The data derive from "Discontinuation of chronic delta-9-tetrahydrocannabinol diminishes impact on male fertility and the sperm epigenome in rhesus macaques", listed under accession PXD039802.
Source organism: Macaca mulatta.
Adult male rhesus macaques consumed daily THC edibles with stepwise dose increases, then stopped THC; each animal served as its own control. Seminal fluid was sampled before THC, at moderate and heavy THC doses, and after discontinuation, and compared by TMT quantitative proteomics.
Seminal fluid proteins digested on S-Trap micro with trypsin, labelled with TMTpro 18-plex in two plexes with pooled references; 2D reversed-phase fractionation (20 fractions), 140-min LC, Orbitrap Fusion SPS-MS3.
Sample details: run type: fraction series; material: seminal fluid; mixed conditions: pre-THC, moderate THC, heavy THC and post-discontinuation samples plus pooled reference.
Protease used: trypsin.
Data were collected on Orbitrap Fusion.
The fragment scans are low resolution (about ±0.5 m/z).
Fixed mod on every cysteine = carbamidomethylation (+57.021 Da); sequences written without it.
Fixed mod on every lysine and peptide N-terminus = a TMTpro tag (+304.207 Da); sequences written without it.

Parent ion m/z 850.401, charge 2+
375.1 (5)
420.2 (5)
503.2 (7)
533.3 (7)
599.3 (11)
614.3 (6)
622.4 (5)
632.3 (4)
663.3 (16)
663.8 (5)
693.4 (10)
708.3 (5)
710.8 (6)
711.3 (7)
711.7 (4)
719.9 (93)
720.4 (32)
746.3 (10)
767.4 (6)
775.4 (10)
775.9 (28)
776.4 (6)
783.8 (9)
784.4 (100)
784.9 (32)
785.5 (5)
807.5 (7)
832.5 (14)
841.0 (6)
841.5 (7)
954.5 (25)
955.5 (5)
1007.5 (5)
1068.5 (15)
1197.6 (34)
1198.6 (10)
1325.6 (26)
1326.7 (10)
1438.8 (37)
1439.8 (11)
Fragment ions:
ion	m/z
y3	375.1
b1	420.2
y4	503.2
b2	533.3
y5-H2O	614.3
y5	632.3
b3	693.4
y6	746.3
b4	807.5
parent-H2O 2+	841.5
b5	954.5
b5 M+1	955.5
y8	1007.5
b6	1068.5
b7	1197.6
b7 M+1	1198.6
b8	1325.6
b8 M+1	1326.7
b9	1438.8
b9 M+1	1439.8
Suggested sequence: DLCNFNEQLEN
Certainty: 0.99
PTMs: only the fixed ones
Explained intensity: 38%
Backbone bonds with an ion: 9 of 10
Observed mass: 1698.787 Da
Termini: one end was not made by the enzyme
Order not shown by the fragments: E10-N11